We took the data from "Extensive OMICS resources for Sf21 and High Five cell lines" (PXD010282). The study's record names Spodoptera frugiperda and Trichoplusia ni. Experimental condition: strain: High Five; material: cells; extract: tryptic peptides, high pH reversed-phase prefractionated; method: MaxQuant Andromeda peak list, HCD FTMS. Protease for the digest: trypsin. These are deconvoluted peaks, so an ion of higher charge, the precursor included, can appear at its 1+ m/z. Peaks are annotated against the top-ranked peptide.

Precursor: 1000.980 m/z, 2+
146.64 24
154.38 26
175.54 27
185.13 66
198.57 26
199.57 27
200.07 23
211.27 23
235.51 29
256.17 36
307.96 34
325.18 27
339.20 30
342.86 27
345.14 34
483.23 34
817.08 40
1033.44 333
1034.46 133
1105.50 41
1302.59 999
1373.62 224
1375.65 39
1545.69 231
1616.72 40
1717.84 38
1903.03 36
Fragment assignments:
  185.13 b2
  1033.44 y9
  1302.59 y12
  1373.62 y13
  1545.69 y15
  1616.72 y16
Candidate: IAVTAGDAPTAPLC[Carbamidomethyl]AGEC[Carbamidomethyl]AR - strong
Mods: carbamidomethylation on C14 and carbamidomethylation on C18
Chemical formula: C82H137N25O29S2
Calculated mass: 1999.9455 Da
Explained intensity: 71%
Cleavages seen: 6 of 19
Residues the ladder does not order: I1-A2, V3-T4, G6-D7, P9-A11, P12-R20